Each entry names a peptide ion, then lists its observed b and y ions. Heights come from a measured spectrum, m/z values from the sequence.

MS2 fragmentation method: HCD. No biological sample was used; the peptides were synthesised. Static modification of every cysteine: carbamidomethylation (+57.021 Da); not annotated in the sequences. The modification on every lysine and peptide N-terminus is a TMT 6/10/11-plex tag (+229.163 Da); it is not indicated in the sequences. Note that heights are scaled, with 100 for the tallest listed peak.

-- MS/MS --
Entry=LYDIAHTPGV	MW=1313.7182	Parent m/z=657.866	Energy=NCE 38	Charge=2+
peak 175.108 / 5 <y2>
peak 272.160 / 73 <y3>
peak 343.254 / 11 <b1>
peak 373.208 / 11 <y4>
peak 471.766 / 19 <b6^2>
peak 506.318 / 6 <b2>
peak 510.267 / 1 <y5>
peak 522.290 / 18 <b7^2>
peak 570.816 / 1 <b8^2>
peak 599.327 / 6 <b9^2>
peak 621.345 / 73 <b3>
peak 734.429 / 43 <b4>
peak 805.466 / 100 <b5>
peak 942.525 / 12 <b6>
peak 1043.572 / 3 <b7>

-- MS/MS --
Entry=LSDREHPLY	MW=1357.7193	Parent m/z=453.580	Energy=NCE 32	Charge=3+
peak 182.081 / 4 <y1>
peak 295.165 / 3 <y2>
peak 351.211 / 2 <b4^2>
peak 392.218 / 3 <y3>
peak 415.732 / 8 <b5^2>
peak 484.262 / 100 <b6^2>
peak 532.788 / 5 <b7^2>
peak 545.313 / 1 <b3>
peak 589.330 / 3 <b8^2>
peak 830.457 / 1 <b5>

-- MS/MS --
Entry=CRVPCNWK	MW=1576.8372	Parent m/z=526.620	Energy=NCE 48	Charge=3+
peak 273.655 / 47 <b2^2>
peak 376.276 / 100 <y1>
peak 390.201 / 34 <b1>
peak 508.752 / 15 <b6^2>
peak 546.302 / 22 <b2>
peak 562.355 / 41 <y2>
peak 645.370 / 5 <b3>
peak 676.398 / 15 <y3>
peak 836.429 / 11 <y4>
peak 902.454 / 5 <b5>
peak 933.481 / 16 <y5>

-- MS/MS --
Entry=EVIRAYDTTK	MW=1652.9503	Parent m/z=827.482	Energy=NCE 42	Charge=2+
peak 359.213 / 92 <b1>
peak 376.276 / 55 <y1>
peak 458.281 / 87 <b2>
peak 477.323 / 20 <y2>
peak 538.801 / 15 <b7^2>
peak 542.303 / 5 <y7^2>
peak 571.365 / 43 <b3>
peak 578.371 / 70 <y3>
peak 598.845 / 4 <y8^2>
peak 648.380 / 14 <y9^2>
peak 693.398 / 15 <y4>
peak 727.466 / 28 <b4>
peak 798.503 / 7 <b5>
peak 856.461 / 15 <y5>
peak 927.498 / 21 <y6>
peak 961.567 / 7 <b6>
peak 1076.594 / 100 <b7>
peak 1177.641 / 3 <b8>
peak 1278.689 / 8 <b9>
peak 1295.752 / 4 <y9>

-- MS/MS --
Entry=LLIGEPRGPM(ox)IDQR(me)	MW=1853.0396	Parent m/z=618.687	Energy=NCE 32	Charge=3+
peak 189.135 / 9 <y1>
peak 317.193 / 100 <y2>
peak 343.254 / 9 <b1>
peak 395.200 / 1 <y6^2>
peak 456.338 / 8 <b2>
peak 504.824 / 4 <b7^2>
peak 550.287 / 32 <y9^2>
peak 569.422 / 5 <b3>
peak 626.444 / 6 <b4>
peak 643.320 / 2 <y11^2>
peak 755.486 / 34 <b5>
peak 769.434 / 26 <b12^2>
peak 833.463 / 1 <b13^2>
peak 846.414 / 1 <y7>

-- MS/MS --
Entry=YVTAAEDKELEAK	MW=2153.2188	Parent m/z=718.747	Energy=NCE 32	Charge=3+
peak 376.276 / 21 <y1>
peak 393.234 / 53 <b1>
peak 447.313 / 35 <y2>
peak 492.302 / 31 <b2>
peak 576.355 / 17 <y3>
peak 588.374 / 100 <y6^2>
peak 593.350 / 17 <b3>
peak 645.887 / 19 <y7^2>
peak 664.387 / 15 <b4>
peak 668.879 / 9 <b8^2>
peak 689.440 / 23 <y4>
peak 710.408 / 9 <y8^2>
peak 733.401 / 22 <b9^2>
peak 735.424 / 10 <b5>
peak 745.927 / 13 <y9^2>
peak 781.445 / 15 <y10^2>
peak 789.943 / 12 <b10^2>
peak 818.482 / 12 <y5>
peak 831.969 / 32 <y11^2>
peak 854.464 / 23 <b11^2>
peak 864.466 / 13 <b6>
peak 881.504 / 34 <y12^2>
peak 889.982 / 8 <b12^2>
peak 979.493 / 44 <b7>
peak 1175.740 / 3 <y6>
peak 1290.767 / 2 <y7>
peak 1419.810 / 2 <y8>
peak 1490.847 / 2 <y9>

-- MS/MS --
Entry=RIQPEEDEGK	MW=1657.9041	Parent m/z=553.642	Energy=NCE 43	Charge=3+
peak 193.639 / 11 <b1^2>
peak 314.211 / 21 <b3^2>
peak 376.276 / 55 <y1>
peak 386.271 / 20 <b1>
peak 427.258 / 34 <b5^2>
peak 433.297 / 100 <y2>
peak 491.780 / 28 <b6^2>
peak 499.355 / 32 <b2>
peak 549.293 / 77 <b7^2>
peak 562.340 / 67 <y3>
peak 613.814 / 15 <b8^2>
peak 627.414 / 22 <b3>
peak 677.367 / 45 <y4>
peak 806.409 / 35 <y5>
peak 1032.505 / 22 <y7>
peak 1097.579 / 16 <b7>

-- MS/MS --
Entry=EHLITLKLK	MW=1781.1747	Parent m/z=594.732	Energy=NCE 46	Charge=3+
peak 248.639 / 4 <b2^2>
peak 359.213 / 78 <b1>
peak 376.276 / 60 <y1>
peak 480.355 / 4 <y4^2>
peak 489.360 / 38 <y2>
peak 496.272 / 100 <b2>
peak 530.878 / 8 <y5^2>
peak 587.420 / 6 <y6^2>
peak 609.356 / 64 <b3>
peak 643.962 / 3 <y7^2>
peak 722.440 / 27 <b4>
peak 823.488 / 12 <b5>
peak 846.618 / 12 <y3>
peak 936.572 / 7 <b6>
peak 959.702 / 6 <y4>
peak 1060.749 / 11 <y5>
peak 1173.833 / 4 <y6>